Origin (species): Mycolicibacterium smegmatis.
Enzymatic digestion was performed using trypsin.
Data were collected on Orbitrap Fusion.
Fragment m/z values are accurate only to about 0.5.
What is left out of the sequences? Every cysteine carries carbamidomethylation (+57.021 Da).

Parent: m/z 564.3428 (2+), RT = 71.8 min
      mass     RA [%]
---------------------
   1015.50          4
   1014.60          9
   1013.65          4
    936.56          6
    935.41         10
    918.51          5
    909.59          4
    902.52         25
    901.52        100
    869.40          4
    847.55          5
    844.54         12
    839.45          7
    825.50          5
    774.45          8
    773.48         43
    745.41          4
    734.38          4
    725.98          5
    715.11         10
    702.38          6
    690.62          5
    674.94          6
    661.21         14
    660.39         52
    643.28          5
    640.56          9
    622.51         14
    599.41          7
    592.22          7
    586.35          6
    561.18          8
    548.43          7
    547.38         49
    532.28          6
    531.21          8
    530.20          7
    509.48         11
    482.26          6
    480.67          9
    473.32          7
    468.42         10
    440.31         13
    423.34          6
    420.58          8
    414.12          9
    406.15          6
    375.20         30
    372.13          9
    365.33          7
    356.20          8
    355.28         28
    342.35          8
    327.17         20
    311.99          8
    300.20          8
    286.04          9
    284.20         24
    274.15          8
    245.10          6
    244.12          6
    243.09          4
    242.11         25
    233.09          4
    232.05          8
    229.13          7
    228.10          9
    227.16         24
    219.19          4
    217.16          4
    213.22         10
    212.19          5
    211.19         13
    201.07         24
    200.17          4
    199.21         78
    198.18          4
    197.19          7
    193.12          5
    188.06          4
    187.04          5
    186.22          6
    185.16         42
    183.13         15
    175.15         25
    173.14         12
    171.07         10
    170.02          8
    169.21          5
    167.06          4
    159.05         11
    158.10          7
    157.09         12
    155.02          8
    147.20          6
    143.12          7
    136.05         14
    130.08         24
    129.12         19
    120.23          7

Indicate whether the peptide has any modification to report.
No modifications to list.

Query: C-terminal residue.
Arginine (R)

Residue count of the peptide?
Residues: 11.

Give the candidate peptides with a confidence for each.
LLGAILGDTVR [almost certain]

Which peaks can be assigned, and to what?
175.15 is y1; 375.20 is y3; 547.38 is y5; 660.39 is y6; 773.48 is y7; 844.54 is y8; 901.52 is y9; 1014.60 is y10; 227.16 is b2; 284.20 is b3; 355.28 is b4; 468.42 is b5; 157.09 is y1-18; 473.32 is y4-17; 199.21 is a2; 327.17 is a4; 440.31 is a5; 356.20 is b4 isotope; 548.43 is y5 isotope; 661.21 is y6 isotope; 774.45 is y7 isotope; 902.52 is y9 isotope; 1015.50 is y10 isotope

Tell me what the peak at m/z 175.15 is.
The ion y1 accounts for m/z 175.15: the last residue (R), charge 1+.